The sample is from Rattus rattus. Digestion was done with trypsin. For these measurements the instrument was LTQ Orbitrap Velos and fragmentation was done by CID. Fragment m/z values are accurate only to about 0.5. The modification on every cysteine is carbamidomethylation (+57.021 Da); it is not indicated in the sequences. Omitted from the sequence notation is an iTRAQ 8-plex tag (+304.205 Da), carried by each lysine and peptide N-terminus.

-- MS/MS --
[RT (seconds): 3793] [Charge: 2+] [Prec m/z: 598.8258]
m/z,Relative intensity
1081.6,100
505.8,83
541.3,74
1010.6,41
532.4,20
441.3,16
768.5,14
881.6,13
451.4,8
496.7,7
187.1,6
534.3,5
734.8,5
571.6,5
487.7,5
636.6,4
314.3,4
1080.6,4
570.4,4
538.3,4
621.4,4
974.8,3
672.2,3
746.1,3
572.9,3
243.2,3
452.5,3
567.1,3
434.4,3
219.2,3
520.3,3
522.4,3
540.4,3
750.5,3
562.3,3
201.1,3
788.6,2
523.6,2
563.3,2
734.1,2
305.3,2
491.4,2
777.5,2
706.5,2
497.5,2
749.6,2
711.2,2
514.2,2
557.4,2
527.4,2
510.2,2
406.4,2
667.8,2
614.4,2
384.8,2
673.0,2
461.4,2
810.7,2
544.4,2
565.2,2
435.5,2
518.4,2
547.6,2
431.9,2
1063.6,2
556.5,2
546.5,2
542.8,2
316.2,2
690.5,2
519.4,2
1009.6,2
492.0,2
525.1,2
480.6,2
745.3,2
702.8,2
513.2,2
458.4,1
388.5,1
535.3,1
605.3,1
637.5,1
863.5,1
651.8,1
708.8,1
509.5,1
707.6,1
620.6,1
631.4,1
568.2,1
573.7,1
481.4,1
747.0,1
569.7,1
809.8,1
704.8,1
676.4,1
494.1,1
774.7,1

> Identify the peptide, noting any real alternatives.
TNTFLEAP, 99%

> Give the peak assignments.
y2 = 187.1; b2 = 520.3; b3 = 621.4; b4-18 = 750.5; b4 = 768.5; b5 = 881.6; b6 = 1010.6; b7 = 1081.6